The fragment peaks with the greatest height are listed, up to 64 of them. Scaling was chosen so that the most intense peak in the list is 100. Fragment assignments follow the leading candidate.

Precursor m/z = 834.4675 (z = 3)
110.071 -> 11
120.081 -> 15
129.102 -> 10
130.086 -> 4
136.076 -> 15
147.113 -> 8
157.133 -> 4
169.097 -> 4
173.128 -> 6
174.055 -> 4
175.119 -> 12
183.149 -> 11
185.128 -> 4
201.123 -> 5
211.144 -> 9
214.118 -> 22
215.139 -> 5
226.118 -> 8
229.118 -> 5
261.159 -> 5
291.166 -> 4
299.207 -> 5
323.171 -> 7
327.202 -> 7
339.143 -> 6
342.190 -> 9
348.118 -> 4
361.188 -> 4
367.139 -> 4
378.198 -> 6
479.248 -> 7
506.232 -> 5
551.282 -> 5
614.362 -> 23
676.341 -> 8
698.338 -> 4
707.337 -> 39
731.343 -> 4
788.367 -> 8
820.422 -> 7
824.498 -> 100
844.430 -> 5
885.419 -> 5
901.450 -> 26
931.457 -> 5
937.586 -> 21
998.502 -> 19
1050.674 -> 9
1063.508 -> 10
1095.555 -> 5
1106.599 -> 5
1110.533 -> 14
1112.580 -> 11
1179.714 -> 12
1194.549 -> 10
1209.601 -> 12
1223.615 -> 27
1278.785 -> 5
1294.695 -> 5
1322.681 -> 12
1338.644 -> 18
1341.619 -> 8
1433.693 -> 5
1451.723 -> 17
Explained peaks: y1 +R (175.12), y5 (614.36), y7 +PL (824.50), y8 +L (937.59), y9 +I (1050.67), y10 +E (1179.71), y11 +V (1278.79), b2 +LP (211.14), b7 (676.34), b9 +PA (844.43), b10 +G (901.45), b11 +P (998.50), b12 +P (1095.56), b13 +Q (1223.62), b14 +V (1322.68), b15 +E (1451.72), b8-H2O²⁺ (378.20), a2 (183.15), a14 (1294.70), int. PA (169.10), int. VE-CO (201.12), int. TL (215.14), int. PQ (226.12), int. VE (229.12), int. PPQ (323.17), int. PAEHA (506.23), int. PPQVE (551.28), Imm-H (110.07)
Suggested sequence: LPAEHAGPAGPPQVEILPLPTLQR
Confidence: confident, 99%
PTMs: none; Calculated mass: 2500.3802 Da; Explained intensity: 55%; Bonds covered: 13 of 23; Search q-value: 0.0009; Neutral mass: 2500.381 Da

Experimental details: The study's record names Spodoptera frugiperda and Trichoplusia ni. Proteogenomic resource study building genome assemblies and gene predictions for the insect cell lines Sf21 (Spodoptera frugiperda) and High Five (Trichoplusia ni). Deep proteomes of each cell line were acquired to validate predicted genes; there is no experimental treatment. Recorded for this sample: strain: Sf21; material: cells; extract: tryptic peptides, high pH reversed-phase prefractionated; method: MaxQuant Andromeda peak list, HCD FTMS. The protease here was trypsin. Multiply charged fragments may be listed at their singly charged m/z, since the data were charge-deconvoluted.